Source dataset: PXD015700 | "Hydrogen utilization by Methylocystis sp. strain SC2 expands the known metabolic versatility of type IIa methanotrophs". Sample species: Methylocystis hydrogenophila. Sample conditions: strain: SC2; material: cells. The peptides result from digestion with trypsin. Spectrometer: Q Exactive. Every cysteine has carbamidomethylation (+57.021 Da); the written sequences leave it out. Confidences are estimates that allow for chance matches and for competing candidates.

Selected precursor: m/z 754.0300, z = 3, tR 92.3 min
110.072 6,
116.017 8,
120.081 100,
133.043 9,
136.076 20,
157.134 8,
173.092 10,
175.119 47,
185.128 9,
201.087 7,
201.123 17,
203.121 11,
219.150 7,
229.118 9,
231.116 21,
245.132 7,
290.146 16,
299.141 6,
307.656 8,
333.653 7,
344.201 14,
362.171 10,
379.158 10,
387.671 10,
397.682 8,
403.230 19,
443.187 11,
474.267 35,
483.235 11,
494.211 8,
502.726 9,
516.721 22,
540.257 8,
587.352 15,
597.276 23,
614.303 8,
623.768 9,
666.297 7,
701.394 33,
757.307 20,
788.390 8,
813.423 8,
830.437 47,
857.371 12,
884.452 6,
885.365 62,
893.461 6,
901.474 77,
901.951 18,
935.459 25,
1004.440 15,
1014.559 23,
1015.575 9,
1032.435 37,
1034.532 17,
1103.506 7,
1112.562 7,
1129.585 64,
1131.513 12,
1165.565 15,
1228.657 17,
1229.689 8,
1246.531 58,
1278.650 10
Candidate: RYYGGCQFVDIAENLAIDR
Probability: 99%
PTMs: only the fixed ones
Theoretical neutral mass: 2259.0743 Da
Bonds covered: 16 of 18
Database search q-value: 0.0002
Observed mass: 2259.068 Da
Residues the ladder does not order: R1-Y3
Peak assignments:
175.119  y1
290.146  y2
403.230  y3
474.267  y4
587.352  y5
701.394  y6
830.437  y7
901.474  y8
1014.559  y9
1129.585  y10
1228.657  y11
483.235  b3
540.257  b4
597.276  b5
299.141  b5^2
757.307  b6
379.158  b6^2
885.365  b7
443.187  b7^2
1032.435  b8
516.721  b8^2
1131.513  b9
1246.531  b10
623.768  b10^2
884.452  y8-NH3
1112.562  y10-NH3
857.371  a7
1004.440  a8
1103.506  a9
157.134  internal-IA-CO
173.092  internal-AE-CO
185.128  internal-IA
201.087  internal-AE
201.123  internal-DI-CO
229.118  internal-DI
362.171  internal-FVD
120.081  immonium F
133.043  immonium C(cam)
136.076  immonium Y